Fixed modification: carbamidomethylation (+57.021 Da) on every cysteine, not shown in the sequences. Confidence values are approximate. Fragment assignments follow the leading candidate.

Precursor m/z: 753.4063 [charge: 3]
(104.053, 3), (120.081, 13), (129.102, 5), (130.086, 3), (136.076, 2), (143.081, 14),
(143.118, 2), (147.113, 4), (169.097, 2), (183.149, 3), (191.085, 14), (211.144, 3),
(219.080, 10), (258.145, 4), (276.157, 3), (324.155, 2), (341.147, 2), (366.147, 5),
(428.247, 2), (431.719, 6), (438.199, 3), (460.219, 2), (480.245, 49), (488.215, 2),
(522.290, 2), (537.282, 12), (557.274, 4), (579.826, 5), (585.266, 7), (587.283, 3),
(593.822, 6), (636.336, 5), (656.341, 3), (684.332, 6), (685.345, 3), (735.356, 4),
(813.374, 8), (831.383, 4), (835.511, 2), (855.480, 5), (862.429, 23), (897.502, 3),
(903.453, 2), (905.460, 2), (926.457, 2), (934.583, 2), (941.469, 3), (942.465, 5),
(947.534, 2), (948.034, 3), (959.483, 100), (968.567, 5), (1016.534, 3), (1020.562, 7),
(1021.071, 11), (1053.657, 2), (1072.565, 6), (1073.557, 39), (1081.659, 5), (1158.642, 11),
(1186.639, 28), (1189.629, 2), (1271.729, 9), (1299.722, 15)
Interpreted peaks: 147.113: y1+ +K | 276.157: y2+ +E | 522.290: y4+ +FV | 636.336: y5+ +N | 862.429: y7+ +PE | 431.719: y7++ | 959.483: y8+ +P | 480.245: y8++ | 1072.565: y9+ +L | 897.502: y16++ | 1020.562: y18++ +FV | 219.080: b2+ +SM | 366.147: b3+ +F | 735.356: b6+ +VNR | 903.453: b8+ +PA | 1016.534: b9+ +L | 1073.557: b10+ +G | 537.282: b10++ | 1186.639: b11+ +I | 593.822: b11++ | 1299.722: b12+ +L | 129.102: y1-H2O+ | 130.086: y1-NH3+ | 258.145: y2-H2O+ | 941.469: y8-H2O+ | 942.465: y8-NH3+ | 191.085: a2+ | 1158.642: a11+ | 1271.729: a12+ | 169.097: internal PA | 183.149: internal LP-CO | 211.144: internal LP | 324.155: internal PPE | 341.147: internal PEN | 438.199: internal PPEN | 488.215: internal PENF | 585.266: internal PPENF | 587.283: internal PENFV | 684.332: internal PPENFV | 104.053: M immonium | 120.081: F immonium | 1021.071: y18++ isotope
Shortlist:
  SMFVNRPALGILPPENFVEK	99%
Monoisotopic mass: 2257.1929 Da; Bond coverage: 14 of 19; Protein: 4-aminobutyrate aminotransferase, mitochondrial (ABAT, P80404); Protein's organism: Homo sapiens; Measured neutral mass: 2257.197 Da

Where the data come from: organism=Homo sapiens. Sample conditions: method: Q Exactive, LC-MS/MS. Method used for fragmentation: HCD.